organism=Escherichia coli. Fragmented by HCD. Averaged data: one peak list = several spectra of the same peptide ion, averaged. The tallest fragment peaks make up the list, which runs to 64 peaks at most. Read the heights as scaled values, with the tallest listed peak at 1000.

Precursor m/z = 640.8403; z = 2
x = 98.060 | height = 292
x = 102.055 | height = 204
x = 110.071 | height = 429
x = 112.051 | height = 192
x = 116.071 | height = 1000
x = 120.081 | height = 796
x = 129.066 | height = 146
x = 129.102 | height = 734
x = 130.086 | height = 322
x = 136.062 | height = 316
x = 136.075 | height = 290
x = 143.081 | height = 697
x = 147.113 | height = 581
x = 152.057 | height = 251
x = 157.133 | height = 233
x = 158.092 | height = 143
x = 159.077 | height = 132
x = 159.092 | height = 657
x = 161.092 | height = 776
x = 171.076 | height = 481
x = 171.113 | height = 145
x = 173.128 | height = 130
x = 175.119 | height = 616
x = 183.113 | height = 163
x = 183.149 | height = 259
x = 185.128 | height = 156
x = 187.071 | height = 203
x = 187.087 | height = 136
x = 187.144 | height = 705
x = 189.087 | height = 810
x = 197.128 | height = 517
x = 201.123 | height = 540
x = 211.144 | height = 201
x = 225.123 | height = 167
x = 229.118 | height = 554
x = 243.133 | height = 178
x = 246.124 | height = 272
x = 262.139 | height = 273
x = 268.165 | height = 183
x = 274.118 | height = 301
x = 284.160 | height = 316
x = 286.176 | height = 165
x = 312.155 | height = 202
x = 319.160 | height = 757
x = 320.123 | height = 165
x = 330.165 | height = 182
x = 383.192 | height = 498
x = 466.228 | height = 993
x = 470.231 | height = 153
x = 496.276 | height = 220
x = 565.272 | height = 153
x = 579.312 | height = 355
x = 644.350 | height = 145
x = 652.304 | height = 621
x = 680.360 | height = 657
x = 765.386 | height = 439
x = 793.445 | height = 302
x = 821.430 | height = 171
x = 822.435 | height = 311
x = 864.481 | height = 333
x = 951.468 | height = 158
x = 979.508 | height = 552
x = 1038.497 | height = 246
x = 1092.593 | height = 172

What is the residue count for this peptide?
Its length is 12 residues.

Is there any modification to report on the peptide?
The answer is no.

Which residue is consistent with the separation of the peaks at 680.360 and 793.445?
A residue mass of 113.084, that of leucine or isoleucine (L/I), matches the observed gap of 113.085.

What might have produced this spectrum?
STIDAITLFGDK
Match confidence: high

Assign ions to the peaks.
imm F	120.081
y1-H2O	129.102
y1-NH3	130.086
y1	147.113
a2	161.092
b2-H2O	171.076
b2	189.087
y2	262.139
int(AIT-H2O)	268.165
b3-H2O	284.160
int(AIT)	286.176
int(TID-H2O)	312.155
y3	319.160
int(FGD)	320.123
int(TID)	330.165
y4	466.228
y5	579.312
y6	680.360
y7	793.445
y8	864.481
y9	979.508
y10	1092.593

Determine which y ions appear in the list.
y1, y2, y3, y4, y5, y6, y7, y8, y9 and y10.